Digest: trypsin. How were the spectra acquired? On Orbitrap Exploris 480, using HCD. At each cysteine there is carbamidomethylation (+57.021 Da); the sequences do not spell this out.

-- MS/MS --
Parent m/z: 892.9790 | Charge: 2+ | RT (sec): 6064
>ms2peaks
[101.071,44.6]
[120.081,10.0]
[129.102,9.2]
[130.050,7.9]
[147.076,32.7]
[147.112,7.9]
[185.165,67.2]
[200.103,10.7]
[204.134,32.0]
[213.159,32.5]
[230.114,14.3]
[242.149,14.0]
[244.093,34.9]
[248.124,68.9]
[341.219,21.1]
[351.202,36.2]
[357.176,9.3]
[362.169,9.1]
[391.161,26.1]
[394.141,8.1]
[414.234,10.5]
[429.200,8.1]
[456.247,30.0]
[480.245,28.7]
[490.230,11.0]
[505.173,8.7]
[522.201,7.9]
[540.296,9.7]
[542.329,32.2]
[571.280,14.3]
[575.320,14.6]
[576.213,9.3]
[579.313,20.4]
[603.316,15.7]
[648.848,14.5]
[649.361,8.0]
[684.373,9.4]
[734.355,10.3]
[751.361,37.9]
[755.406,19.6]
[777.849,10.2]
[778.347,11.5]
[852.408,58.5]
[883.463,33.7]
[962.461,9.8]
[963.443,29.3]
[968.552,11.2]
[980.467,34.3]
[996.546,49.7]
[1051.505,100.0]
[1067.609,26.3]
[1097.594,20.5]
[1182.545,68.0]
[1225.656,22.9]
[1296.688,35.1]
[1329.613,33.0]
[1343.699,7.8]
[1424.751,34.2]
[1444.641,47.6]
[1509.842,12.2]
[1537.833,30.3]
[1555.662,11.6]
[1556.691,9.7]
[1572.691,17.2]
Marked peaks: 147.076 -> y1 +Q; 248.124 -> y2 +T; 571.280 -> b5; 684.373 -> b6 +L; 755.406 -> b7 +A; 883.463 -> b8 +Q; 996.546 -> b9 +I; 1097.594 -> b10 +T; 1225.656 -> b11 +Q; 1296.688 -> b12 +A; 648.848 -> b12²⁺; 1424.751 -> b13 +Q; 1537.833 -> b14 +I; 130.050 -> y1-NH3; 230.114 -> y2-H2O; 540.296 -> b10-H2O²⁺; 968.552 -> a9; 1509.842 -> a14; 414.234 -> int AQIT; 101.071 -> imm. Q
Putative peptide: RLDADLAQITQAQITQ (confidence 0.99)
PTMs: none
Chemical formula: C75H129N23O27
Calculated mass: 1783.9428 Da
Precursor mass error: +0.3 ppm
Explained intensity: 32%
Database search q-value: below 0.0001
Observed mass: 1783.943 Da
Likely co-fragmented peptide: VIQDFMAQTGDVEFGK, 2+, precursor 892.93. Ions: 147.112 -> y1; 204.134 -> y2; 213.159 -> b2; 341.219 -> b3; 351.202 -> y3; 456.247 -> b4; 480.245 -> y4; 579.313 -> y5; 603.316 -> b5; 734.355 -> b6; 751.361 -> y7; 852.408 -> y8; 980.467 -> y9; 1051.505 -> y10; 1182.545 -> y11; 1329.613 -> y12; 1444.641 -> y13; 1572.691 -> y14